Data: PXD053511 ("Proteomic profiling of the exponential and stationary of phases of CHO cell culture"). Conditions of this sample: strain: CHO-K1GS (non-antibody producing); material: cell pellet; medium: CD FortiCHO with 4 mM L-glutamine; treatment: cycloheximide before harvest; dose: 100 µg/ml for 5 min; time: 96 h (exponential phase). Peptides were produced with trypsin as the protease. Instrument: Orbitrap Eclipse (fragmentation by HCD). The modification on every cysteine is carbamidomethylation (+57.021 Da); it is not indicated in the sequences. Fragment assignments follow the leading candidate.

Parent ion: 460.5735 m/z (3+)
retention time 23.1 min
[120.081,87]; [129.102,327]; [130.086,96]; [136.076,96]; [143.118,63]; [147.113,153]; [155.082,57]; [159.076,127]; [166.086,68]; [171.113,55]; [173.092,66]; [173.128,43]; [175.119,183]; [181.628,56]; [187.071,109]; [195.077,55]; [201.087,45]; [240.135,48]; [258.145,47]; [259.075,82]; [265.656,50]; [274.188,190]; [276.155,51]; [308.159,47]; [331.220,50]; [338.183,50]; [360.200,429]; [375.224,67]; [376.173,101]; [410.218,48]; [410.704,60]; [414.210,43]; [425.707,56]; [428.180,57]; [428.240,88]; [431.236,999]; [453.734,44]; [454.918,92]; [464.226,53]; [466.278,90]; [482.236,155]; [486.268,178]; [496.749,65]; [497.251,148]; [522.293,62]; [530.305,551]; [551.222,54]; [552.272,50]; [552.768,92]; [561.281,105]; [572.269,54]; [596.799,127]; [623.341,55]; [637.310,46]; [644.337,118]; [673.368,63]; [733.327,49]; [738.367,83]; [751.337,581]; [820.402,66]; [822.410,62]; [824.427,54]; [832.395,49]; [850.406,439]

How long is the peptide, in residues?
It has 14 residues.

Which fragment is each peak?
internal VA-CO at 143.118, internal PG at 155.082, internal VA at 171.113, a2 at 173.128, y1 at 175.119, y5 2+ at 265.656, b3 at 338.183, y3 at 360.200, b8 2+ at 376.173, y4-NH3 at 414.210, b9 2+ at 425.707, y4 at 431.236, b5-H2O at 464.226, b5 at 482.236, y5 at 530.305, b6-H2O at 561.281, b8-H2O at 733.327, b8 at 751.337, a9 at 822.410, b9-H2O at 832.395, b9 at 850.406

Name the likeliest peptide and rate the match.
1. LSHGSPGDVVAGQR, firm, 99%
Likely interfering peptide: AEKNEADTFVEK/3 at m/z 460.89, with y1 at 147.113, b2 at 201.087, y2 at 276.155, y3 at 375.224, y4 at 522.293, b5 at 572.269, y5 at 623.341, y6 at 738.367